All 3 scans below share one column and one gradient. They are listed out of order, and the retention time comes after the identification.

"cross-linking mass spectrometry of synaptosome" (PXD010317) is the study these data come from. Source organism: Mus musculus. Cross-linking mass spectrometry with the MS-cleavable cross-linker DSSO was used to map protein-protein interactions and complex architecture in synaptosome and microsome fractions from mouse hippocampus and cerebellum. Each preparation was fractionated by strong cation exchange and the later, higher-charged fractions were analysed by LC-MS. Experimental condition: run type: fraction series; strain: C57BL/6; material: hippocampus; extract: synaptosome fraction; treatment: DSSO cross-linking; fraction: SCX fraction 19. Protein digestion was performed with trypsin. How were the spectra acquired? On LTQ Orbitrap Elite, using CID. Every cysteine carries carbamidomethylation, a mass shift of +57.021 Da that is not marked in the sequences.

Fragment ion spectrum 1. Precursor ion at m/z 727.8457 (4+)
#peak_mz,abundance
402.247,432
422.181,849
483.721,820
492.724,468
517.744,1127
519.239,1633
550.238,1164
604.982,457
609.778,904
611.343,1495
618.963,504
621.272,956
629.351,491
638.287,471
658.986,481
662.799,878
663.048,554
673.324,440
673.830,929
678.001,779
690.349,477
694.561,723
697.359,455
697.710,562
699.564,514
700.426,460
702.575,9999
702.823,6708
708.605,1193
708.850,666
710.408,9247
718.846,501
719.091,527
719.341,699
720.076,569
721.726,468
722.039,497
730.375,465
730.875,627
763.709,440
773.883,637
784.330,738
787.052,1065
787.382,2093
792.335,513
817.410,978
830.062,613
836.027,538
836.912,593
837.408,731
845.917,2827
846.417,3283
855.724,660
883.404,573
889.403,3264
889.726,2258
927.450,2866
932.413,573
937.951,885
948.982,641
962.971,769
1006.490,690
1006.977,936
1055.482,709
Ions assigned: 422.181 y3 +SCR, 550.238 y4 +Q, 621.272 y5 +A, 517.744 y8++ +REQ, 673.830 y11++ +QAL, 730.375 y12++ +I, 773.883 y13++ +S, 817.410 y14++ +S, 845.917 y15++ +G, 927.450 y16++ +Y, 962.971 y17++ +A, 1006.490 y18++ +S, 784.330 b7, 492.724 b9++ +LS, 1055.482 b10 +A, 609.778 b11++ +Y, 638.287 b12++ +G, 937.951 b18++, 787.052 b22+++, 836.912 y15-H2O++, 837.408 y15-NH3++, 483.721 b9-H2O++, 519.239 b10-H2O++, 1006.977 b19-H2O++, 730.875 y12++ iso1, 787.382 b22+++ iso1, 846.417 y15++ iso1
Peptide: HEALMSDLSAYGSSIQALREQAQSCR
How sure: 0.99
Other contenders: none
RT (min): 128.9

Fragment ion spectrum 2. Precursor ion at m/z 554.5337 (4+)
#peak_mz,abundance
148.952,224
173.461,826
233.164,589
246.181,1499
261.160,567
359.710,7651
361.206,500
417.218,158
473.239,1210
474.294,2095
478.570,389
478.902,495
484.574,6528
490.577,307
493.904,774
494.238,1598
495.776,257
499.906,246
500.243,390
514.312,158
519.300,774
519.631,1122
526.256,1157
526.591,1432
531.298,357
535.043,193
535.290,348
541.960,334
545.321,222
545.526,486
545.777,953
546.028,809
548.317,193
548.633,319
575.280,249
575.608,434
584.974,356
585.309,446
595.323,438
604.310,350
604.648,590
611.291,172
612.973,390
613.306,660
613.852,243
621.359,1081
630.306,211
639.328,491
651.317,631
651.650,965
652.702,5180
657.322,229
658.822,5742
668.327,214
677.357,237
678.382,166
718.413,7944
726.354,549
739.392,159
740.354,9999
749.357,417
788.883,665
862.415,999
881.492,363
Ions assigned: 246.181 y2 +VK, 361.206 y3 +D, 474.294 y4 +L, 621.359 y5 +F, 718.413 y6 +P, 359.710 y6++, 881.492 y7 +Y, 541.960 y14+++, 584.974 y15+++ +E, 639.328 b11++, 749.357 b13++ +GY, 499.906 b13+++, 657.322 b17+++, 630.306 b11-H2O++, 658.822 b12-H2O++, 740.354 b13-H2O++, 788.883 b14-H2O++, 862.415 b15-H2O++, 233.164 int(FL-CO), 261.160 int(FL), 473.239 int(PFLD), 500.243 b13+++ iso1, 585.309 y15+++ iso1
Peptide: EGIYEAHIHLNGYPFLDVK
How sure: 0.99
Other contenders: none
RT (min): 129.1

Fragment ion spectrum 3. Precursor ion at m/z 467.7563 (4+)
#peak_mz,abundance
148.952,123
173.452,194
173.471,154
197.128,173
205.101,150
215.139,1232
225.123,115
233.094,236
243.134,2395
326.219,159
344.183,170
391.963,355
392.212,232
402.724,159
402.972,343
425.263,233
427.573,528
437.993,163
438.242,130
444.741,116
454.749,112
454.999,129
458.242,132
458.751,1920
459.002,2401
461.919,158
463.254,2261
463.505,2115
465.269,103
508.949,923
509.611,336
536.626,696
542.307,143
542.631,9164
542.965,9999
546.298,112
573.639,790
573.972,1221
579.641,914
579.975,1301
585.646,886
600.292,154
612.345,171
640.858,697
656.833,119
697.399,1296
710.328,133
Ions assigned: 425.263 y3 +HLR, 326.219 y5++ +IL, 612.345 y10++, 640.858 y11++ +G, 427.573 y11+++, 697.399 y12++ +L, 465.269 y12+++, 508.949 y13+++ +M, 542.631 y14+++ +T, 585.646 y15+++ +E, 243.134 b2 +LE, 344.183 b3 +T, 225.123 b2-H2O, 600.292 b11-H2O++, 656.833 b12-H2O++, 215.139 a2, 463.254 p-H2O++++, 463.505 p-NH3++++, 205.101 int(TM-CO), 233.094 int(TM), 542.965 y14+++ iso1
Peptide: LETMLGSAREEILHLR
How sure: 0.99
Other contenders: none
RT (min): 121.4